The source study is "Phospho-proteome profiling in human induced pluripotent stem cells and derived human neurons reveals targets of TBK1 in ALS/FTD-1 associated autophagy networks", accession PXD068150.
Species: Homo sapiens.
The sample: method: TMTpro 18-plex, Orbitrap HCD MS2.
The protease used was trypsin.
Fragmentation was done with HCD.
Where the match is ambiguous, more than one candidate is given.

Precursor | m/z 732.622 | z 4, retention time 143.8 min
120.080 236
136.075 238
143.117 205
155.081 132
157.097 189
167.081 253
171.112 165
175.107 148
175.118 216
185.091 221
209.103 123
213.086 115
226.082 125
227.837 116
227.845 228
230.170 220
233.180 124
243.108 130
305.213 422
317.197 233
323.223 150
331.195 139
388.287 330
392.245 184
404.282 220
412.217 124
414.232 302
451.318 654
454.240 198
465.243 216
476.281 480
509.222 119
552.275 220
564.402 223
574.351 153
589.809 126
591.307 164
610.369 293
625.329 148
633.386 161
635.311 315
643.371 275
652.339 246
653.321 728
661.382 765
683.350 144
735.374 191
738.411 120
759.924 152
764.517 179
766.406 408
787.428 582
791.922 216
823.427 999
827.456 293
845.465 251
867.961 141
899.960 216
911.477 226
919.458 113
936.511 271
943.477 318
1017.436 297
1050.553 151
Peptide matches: {"(tmtpro)-SIS(ph)SPSVSSETM(ox)DK(tmtpro)PVDLSTR": 0.60, "(tmtpro)-SISS(ph)PSVSSETM(ox)DK(tmtpro)PVDLSTR": 0.35}
Protein's organism: Homo sapiens | Measured neutral mass: 2926.459 Da
Fragment assignments under the best match: 175.118 = y1; 476.281 = y4; 591.307 = y5; 787.428 = y7; 610.369 = y8(2+); 791.922 = y11(2+); 899.960 = y13(2+); 943.477 = y14(2+); 392.245 = b1; 759.924 = y11-CH4SO(2+); 867.961 = y13-CH4SO(2+); 911.477 = y14-CH4SO(2+); 574.351 = b3-H3PO4; 661.382 = b4-H3PO4; 845.465 = b6-H3PO4; 305.213 = whole tag